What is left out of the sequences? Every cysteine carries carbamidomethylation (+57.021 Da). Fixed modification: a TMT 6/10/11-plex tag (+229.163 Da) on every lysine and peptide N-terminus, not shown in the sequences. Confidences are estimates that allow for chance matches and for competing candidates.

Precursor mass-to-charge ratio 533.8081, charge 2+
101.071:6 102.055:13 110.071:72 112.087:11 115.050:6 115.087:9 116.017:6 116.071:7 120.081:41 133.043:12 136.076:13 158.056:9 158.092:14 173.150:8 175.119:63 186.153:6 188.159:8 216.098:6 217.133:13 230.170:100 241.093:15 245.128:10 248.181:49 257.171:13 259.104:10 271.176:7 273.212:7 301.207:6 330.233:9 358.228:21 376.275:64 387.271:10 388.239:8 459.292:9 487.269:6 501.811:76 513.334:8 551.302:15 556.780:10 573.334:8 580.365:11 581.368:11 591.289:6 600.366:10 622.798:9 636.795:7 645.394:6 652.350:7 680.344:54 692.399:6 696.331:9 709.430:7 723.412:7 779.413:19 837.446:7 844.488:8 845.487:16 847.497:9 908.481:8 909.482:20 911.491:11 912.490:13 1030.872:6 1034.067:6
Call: SAYEVIR
Match probability: 95%
Competing matches: none
Modifications: only the fixed ones | Elemental formula: C45[13C]4H80N11[15N]O14 | Explained intensity: 31% | Bonds covered: 5 of 6 | Protein match: Nucleolar pre-ribosomal-associated protein 1 (Urb1, Q571H0) | Position in protein: 1843-1849 | Residues whose order the peaks leave open: S1-A2
Annotation: 102.055 (imm E); 112.087 (imm R-NH3); 136.076 (imm Y); 158.092 (y1-NH3); 175.119 (y1); 230.170 (tag ion); 271.176 (y2-NH3); 387.271 (y3); 388.239 (b2); 551.302 (b3); 652.350 (a4); 680.344 (b4); 779.413 (b5)

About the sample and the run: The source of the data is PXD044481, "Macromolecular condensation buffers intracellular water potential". Sample species: Mus musculus. Sample conditions: material: primary lung fibroblasts; tmt channels: control, hypoosmotic, hyperosmotic, low temperature, high temperature (duplicates) mixed in one run. Proteins were cut into peptides with trypsin. Instrument: Q Exactive (fragmentation by HCD).